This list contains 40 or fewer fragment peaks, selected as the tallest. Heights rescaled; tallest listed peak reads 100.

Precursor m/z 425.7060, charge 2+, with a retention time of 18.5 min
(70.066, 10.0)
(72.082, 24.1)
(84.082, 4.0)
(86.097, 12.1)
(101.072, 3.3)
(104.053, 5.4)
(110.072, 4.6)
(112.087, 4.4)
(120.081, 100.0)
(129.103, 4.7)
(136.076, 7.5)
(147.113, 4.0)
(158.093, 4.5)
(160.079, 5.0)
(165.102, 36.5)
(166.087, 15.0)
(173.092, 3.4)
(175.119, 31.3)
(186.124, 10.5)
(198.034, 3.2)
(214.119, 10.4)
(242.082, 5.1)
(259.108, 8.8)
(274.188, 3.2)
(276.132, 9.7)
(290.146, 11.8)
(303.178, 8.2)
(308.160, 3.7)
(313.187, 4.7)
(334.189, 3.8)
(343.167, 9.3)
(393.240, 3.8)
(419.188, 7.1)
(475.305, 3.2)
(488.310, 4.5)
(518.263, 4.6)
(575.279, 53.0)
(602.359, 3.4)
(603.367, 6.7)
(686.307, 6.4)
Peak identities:
m/z 175.119: y1
m/z 290.146: y2
m/z 419.188: y3
m/z 575.279: y5
m/z 276.132: b2
m/z 158.093: y1-NH3
m/z 686.307: y6-NH3
m/z 343.167: y6-H2O++
m/z 259.108: b2-NH3
m/z 72.082: V immonium
m/z 101.072: Q immonium
m/z 112.087: R-NH3 immonium
m/z 120.081: F immonium
Candidate peptides: {"FQGVEDR": "very high, 99%"}
Bonds covered: 4 of 6 | From protein: Ribosome maturation factor RimM (rimM, Q0RDP3) | Organism: Frankia alni | Stretches of unproven order: F1-Q2, G3-V4

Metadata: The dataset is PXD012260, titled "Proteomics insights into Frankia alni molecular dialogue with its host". Sample: Frankia alni ACN14a. Sample conditions: strain: ACN14a. Proteolysis: trypsin. MS/MS acquired on Q Exactive.